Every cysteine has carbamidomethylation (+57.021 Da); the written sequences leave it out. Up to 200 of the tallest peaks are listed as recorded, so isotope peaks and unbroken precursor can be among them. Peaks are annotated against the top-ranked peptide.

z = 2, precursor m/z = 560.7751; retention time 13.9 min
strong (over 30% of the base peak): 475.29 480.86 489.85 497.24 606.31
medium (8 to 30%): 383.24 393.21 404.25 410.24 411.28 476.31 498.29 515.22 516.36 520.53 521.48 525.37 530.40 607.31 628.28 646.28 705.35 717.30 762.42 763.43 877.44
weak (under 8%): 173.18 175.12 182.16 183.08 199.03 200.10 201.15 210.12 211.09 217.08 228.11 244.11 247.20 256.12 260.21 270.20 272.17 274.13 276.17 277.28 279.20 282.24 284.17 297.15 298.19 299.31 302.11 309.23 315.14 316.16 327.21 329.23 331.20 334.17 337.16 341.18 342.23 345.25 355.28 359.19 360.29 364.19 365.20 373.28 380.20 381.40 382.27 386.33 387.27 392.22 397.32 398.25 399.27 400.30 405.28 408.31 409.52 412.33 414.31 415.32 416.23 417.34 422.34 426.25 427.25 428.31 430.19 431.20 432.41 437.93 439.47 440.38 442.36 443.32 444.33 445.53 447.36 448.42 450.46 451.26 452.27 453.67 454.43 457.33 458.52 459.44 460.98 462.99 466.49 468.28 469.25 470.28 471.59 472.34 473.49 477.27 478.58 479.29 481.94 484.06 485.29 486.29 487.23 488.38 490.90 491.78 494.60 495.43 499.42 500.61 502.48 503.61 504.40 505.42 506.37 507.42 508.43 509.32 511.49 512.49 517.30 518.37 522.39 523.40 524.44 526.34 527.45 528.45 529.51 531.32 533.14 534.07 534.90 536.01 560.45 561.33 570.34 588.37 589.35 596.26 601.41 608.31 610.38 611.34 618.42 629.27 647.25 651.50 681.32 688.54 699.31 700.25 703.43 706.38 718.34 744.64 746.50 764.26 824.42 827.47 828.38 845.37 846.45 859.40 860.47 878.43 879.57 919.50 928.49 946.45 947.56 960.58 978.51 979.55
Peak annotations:
mz,ion
276.17,y2 +TR
404.25,y3 +Q
475.29,y4 +A
606.31,y5 +M
705.35,y6 +V
762.42,y7 +G
877.44,y8 +D
978.51,y9 +T
489.85,y9^2
525.37,y10^2 +A
244.11,b3 +AAT
359.19,b4 +D
416.23,b5 +G
515.22,b6 +V
646.28,b7 +M
717.30,b8 +A
845.37,b9 +Q
946.45,b10 +T
480.86,y9-H2O^2
341.18,b4-H2O
398.25,b5-H2O
497.24,b6-H2O
628.28,b7-H2O
699.31,b8-H2O
360.29,b4 M+1
405.28,y3 M+1
417.34,b5 M+1
476.31,y4 M+1
498.29,b6-H2O M+1
607.31,y5 M+1
629.27,b7-H2O M+1
647.25,b7 M+1
700.25,b8-H2O M+1
706.38,y6 M+1
718.34,b8 M+1
763.43,y7 M+1
846.45,b9 M+1
878.43,y8 M+1
947.56,b10 M+1
979.55,y9 M+1
Rank 1: AATDGVMAQTR 99%
Modified residues: none; Chemical formula: C44H77N15O17S; Monoisotopic mass: 1119.5343 Da; Error: +1.2 ppm; Intensity explained: 55%; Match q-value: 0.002; Cleavage: one end was not made by the enzyme; Order not shown by the fragments: none

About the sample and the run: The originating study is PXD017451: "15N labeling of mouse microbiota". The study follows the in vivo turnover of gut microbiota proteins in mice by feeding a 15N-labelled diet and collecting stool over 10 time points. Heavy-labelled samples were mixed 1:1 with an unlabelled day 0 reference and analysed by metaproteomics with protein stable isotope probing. Experimental condition: organism: Mus musculus gut microbiota; material: stool; treatment: 15N-labelled diet; mixture: labelled sample plus unlabelled day 0 reference. Digestion: trypsin. Run on LTQ Orbitrap Elite, fragmented with CID. Fragment masses are of low resolution, good to about 0.5 m/z.